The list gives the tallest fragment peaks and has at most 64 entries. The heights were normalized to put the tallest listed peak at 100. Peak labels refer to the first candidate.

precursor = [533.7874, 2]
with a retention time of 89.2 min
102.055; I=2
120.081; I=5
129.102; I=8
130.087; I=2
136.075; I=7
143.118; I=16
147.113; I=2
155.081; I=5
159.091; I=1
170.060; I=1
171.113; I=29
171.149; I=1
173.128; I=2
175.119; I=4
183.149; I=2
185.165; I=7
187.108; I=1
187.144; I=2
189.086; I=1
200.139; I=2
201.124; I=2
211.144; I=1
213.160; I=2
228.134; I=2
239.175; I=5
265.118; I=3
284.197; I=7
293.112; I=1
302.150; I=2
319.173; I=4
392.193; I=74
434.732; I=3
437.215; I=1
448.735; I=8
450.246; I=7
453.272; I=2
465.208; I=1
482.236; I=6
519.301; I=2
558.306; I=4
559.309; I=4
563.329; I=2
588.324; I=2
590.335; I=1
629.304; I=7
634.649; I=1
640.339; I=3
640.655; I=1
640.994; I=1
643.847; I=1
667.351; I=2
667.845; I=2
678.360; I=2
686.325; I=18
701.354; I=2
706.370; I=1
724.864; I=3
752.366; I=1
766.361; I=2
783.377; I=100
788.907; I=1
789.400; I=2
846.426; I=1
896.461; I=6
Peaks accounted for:
175.119 y1 +R
319.173 y3 +GS
482.236 y4 +Y
629.304 y5 +F
686.325 y6 +G
783.377 y7 +P
392.193 y7²⁺
896.461 y8 +I
448.735 y8²⁺
171.113 b2 +AV
284.197 b3 +I
465.208 y4-NH3
143.118 a2
155.081 internal PG
183.149 internal IP-CO
185.165 internal VI-CO
211.144 internal IP
213.160 internal VI
302.150 internal PGF
120.081 imm(F)
136.075 imm(Y)
Best hit: AVIPGFYGSR, 99%
Mods: none
Chemical formula: C50H75N13O13
Precursor error: -0.5 ppm
Matched intensity: 76%
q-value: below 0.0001
Protein match: Aspartokinase (WMQ36_18870, A0ABV1DD06)
Location: 164-173
Taxon: Enterocloster hominis
Measured neutral mass: 1065.560 Da

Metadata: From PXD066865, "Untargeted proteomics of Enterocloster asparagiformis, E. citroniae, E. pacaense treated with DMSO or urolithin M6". The protease here was trypsin. MS used: Orbitrap Fusion.